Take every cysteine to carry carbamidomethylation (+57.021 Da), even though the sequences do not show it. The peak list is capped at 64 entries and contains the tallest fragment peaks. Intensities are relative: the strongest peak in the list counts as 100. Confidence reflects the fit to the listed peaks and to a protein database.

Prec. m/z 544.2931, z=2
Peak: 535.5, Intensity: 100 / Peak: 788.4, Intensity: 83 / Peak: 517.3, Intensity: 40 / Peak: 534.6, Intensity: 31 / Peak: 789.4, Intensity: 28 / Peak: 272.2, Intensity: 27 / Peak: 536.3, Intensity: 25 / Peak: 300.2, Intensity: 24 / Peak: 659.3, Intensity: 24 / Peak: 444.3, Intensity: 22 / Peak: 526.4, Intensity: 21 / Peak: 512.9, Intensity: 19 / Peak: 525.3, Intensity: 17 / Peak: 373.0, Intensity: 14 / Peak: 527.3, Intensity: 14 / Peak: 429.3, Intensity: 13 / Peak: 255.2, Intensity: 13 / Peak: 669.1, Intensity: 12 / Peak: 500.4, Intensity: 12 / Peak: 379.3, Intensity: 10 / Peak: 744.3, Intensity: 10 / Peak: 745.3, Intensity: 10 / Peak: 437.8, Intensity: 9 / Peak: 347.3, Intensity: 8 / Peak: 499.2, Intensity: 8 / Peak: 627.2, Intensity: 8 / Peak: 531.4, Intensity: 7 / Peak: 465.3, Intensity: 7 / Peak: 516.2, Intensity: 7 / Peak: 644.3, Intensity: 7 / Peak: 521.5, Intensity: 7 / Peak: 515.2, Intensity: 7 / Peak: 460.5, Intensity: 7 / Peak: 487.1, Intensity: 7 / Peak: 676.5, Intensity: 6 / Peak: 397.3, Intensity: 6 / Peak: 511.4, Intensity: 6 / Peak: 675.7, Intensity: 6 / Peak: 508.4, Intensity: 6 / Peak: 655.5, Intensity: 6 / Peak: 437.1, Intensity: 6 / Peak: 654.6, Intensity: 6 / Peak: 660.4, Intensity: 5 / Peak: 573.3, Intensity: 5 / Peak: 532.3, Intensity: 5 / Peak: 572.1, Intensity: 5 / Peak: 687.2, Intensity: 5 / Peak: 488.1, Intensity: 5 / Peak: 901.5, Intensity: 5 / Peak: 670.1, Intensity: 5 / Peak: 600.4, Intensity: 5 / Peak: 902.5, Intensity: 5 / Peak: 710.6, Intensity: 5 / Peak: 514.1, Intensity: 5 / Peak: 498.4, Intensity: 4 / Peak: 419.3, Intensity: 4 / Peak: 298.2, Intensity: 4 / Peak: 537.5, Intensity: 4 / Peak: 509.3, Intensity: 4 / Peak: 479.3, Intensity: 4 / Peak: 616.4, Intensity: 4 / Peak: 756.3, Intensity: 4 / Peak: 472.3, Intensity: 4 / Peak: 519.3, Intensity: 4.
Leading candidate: WLESQPVTK
Est. probability: 0.99
Other candidates: nothing close
Mods: none | Molecular formula: C50H78N12O15 | Precursor mass error: +0.6 ppm | Intensity explained: 48% | Stretches of unproven order: V7-K9
Peak labels:
* 272.2 = a2
* 300.2 = b2
* 347.3 = y3
* 429.3 = b3
* 444.3 = y4
* 516.2 = b4
* 535.5 = parent-H2O++
* 536.3 = parent-NH3++
* 627.2 = b5-NH3
* 644.3 = b5
* 659.3 = y6
* 660.4 = y6 iso1
* 788.4 = y7
* 789.4 = y7 iso1
* 901.5 = y8

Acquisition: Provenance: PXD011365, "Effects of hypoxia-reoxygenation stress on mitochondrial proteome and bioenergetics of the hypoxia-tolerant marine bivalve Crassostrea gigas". The specimen is from Magallana gigas. Sample details: material: gill mitochondria; extract: phosphoprotein-enriched mitochondrial proteins. Proteins were digested with trypsin. Fragment tolerance: 0.5 m/z.